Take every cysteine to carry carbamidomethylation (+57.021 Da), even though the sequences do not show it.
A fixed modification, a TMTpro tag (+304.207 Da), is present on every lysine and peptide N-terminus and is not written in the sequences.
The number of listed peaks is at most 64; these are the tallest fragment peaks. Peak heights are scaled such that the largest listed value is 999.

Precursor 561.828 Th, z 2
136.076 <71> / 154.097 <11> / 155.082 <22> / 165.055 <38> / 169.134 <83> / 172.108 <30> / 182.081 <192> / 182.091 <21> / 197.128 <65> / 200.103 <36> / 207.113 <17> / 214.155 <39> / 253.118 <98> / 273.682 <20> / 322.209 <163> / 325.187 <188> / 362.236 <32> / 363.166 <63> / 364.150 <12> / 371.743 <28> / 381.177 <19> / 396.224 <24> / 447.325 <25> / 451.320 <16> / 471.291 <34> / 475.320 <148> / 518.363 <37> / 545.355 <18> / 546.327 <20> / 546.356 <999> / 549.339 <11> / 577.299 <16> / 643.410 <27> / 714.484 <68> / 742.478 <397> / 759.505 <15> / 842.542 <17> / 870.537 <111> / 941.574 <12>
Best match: GLAPVQAY
Confidence in the match: 0.99
Modified residues: only the fixed ones
Theoretical neutral mass: 1121.6405 Da
Bonds covered: 7 of 7
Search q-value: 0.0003
Specificity: one end was not made by the enzyme
Residues the ladder does not order: none
Peak assignments: 136.076 is immonium Y, 169.134 is int. PV-CO, 172.108 is int. QA-CO, 182.081 is y1, 197.128 is int. PV, 200.103 is int. QA, 253.118 is y2, 325.187 is int. PVQ, 362.236 is b1, 363.166 is y3-H2O, 364.150 is y3-NH3, 381.177 is y3, 396.224 is int. APVQ, 447.325 is a2, 475.320 is b2, 518.363 is a3, 546.356 is b3, 577.299 is y5, 643.410 is b4, 714.484 is a5, 742.478 is b5, 842.542 is a6, 870.537 is b6, 941.574 is b7

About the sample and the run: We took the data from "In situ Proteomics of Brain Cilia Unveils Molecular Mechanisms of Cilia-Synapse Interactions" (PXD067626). Organism of origin: Mus musculus. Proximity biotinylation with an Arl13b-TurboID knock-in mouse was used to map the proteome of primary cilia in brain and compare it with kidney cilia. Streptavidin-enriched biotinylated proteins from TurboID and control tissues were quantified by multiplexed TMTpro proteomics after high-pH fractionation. Conditions of this sample: extract: streptavidin-enriched biotinylated proteins; fraction: fraction 6. Proteins were subjected to digestion with trypsin. Fragmentation method: HCD.